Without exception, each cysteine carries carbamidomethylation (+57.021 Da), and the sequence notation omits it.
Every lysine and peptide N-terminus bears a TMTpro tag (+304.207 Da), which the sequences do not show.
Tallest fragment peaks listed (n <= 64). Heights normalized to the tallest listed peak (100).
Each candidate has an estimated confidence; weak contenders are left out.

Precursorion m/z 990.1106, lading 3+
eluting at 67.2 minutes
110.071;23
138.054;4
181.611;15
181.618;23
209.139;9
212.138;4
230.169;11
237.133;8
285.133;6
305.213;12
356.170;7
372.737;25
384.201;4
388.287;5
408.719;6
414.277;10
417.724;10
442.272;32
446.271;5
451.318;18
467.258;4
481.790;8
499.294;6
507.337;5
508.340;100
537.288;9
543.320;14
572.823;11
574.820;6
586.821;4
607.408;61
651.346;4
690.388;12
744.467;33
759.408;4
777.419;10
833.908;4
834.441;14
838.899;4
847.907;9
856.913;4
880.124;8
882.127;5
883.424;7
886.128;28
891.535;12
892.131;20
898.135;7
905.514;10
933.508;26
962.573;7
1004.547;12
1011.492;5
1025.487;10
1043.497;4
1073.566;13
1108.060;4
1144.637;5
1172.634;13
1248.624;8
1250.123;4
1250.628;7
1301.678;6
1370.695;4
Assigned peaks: 451.318 y1, 508.340 y2, 607.408 y3, 744.467 y4, 372.737 y4^2+, 891.535 y5, 446.271 y5^2+, 962.573 y6, 481.790 y6^2+, 574.820 y8^2+, 442.272 b1, 543.320 b2, 690.388 b3, 777.419 b4, 834.441 b5, 417.724 b5^2+, 933.508 b6, 467.258 b6^2+, 1004.547 b7, 759.408 b4-H2O, 408.719 b5-H2O^2+, 1073.566 b8-H3PO4, 537.288 b8-H3PO4^2+, 1172.634 b9-H3PO4, 586.821 b9-H3PO4^2+, 1301.678 b10-H3PO4, 651.346 b10-H3PO4^2+, 414.277 a1, 905.514 a6, 209.139 int(HV-CO), 237.133 int(HV), 285.133 int(FH), 356.170 int(AFH), 384.201 int(FHV), 110.071 imm H, 305.213 whole tag
Candidate peptides: {"HTFSGVAS(ph)VES(ph)SS(ph)GEAFHVGK": "doubtful", "HTFSGVAS(ph)VESS(ph)S(ph)GEAFHVGK": "doubtful", "HTFSGVAS(ph)VES(ph)S(ph)SGEAFHVGK": "doubtful"}
Too few site-determining ions to place the modification firmly.
Precursor neutral mass: 2967.310 Da

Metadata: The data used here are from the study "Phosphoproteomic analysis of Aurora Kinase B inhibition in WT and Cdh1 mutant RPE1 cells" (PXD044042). The sample derives from Homo sapiens. The study asks how inhibition of Aurora kinase B with barasertib changes protein phosphorylation in wild-type and Cdh1 mutant RPE1 cells. Conditions were multiplexed with TMT16 labelling, and phosphopeptides were enriched and analysed; both runs hold the pooled labelled mix. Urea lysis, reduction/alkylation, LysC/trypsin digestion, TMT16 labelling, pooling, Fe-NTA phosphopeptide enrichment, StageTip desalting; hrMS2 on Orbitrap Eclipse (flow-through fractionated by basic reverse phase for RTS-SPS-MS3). Experimental condition: strain: RPE1; material: cells; tmt mix: wild type and Cdh1 mutant, barasertib and untreated. Protease used: trypsin. Acquired on Orbitrap Eclipse with HCD.